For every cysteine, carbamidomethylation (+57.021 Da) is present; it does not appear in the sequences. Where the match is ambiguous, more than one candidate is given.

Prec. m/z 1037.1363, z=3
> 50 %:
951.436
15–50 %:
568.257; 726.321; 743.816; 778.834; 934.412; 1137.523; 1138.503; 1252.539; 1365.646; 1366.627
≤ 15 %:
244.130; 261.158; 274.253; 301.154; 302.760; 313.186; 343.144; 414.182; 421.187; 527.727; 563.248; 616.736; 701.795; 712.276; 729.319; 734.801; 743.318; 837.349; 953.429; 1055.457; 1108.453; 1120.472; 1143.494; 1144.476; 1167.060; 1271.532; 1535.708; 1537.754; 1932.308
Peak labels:
* 244.130 = y2-NH3
* 261.158 = y2
* 301.154 = internal QTA
* 313.186 = b3
* 421.187 = y3
* 568.257 = y4
* 712.276 = b7-NH3
* 726.321 = y6
* 729.319 = b7
* 837.349 = y7-NH3
* 934.412 = y8-NH3
* 951.436 = y8
* 1120.472 = y9-NH3
* 1137.523 = y9
* 1143.494 = b11
* 1252.539 = y10
* 1271.532 = b12
* 1365.646 = y11
* 1535.708 = y13
Top candidate: QAIDDDANQTAQMTAAVLDWPQGTFCNK, 90%
Modified residues: only the fixed ones
Molecular formula: C131H201N37O47S2
Precursor error: -1.5 ppm
Share of listed intensity explained: 65%
Cleavages seen: 13 of 27
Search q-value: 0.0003
From protein: Electron transfer flavoprotein subunit beta (Etfb, Q8MR58)
Residues: 124-151
Organism: Drosophila melanogaster
Measured neutral mass: 3108.387 Da

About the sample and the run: Species of origin: Drosophila melanogaster. enzyme=trypsin. Mass spectrometer Q Exactive HF, fragmentation HCD.